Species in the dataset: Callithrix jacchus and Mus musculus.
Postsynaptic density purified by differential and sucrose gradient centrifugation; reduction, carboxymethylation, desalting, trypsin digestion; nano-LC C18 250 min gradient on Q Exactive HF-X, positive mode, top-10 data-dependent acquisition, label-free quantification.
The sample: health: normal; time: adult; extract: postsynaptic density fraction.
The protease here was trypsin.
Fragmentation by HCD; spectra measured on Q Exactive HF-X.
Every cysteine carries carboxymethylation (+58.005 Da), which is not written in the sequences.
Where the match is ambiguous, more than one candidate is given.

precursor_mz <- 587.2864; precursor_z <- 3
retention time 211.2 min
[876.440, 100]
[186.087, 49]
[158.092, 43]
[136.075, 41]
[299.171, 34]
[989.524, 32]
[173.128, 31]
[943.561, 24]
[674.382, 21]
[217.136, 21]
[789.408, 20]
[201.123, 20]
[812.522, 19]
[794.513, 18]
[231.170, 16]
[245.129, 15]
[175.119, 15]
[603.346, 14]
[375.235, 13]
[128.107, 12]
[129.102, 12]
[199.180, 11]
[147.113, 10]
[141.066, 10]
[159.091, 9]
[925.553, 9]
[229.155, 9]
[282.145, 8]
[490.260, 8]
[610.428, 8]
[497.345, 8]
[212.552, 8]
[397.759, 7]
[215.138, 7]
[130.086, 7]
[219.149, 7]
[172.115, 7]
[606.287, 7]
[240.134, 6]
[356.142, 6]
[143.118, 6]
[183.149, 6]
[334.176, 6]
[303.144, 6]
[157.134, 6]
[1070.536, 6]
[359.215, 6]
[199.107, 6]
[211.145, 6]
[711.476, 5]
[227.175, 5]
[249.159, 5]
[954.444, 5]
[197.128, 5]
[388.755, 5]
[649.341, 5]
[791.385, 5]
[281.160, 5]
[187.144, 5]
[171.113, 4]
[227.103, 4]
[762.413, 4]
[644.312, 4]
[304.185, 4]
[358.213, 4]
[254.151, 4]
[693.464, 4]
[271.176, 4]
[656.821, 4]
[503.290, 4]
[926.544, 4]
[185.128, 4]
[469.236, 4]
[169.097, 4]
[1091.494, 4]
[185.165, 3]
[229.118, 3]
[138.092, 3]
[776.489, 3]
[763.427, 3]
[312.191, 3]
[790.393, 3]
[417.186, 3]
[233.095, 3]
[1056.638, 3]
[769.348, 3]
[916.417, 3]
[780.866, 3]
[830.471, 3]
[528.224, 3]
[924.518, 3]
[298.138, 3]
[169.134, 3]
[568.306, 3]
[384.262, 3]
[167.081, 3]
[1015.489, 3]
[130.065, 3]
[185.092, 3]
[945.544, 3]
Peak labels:
303.144 y2
417.186 y3
644.312 y5
791.385 y6
954.444 y7
1091.494 y8
201.123 b2
528.224 y4-NH3
173.128 a2
136.075 Y immonium
Peptide matches:
1) VTPEELHYFVQNHF	90%
Precursor mass error: +0.5 ppm; Explained intensity: 13%; Backbone bonds with an ion: 7 of 13; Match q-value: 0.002; Cleavage: one end was not made by the enzyme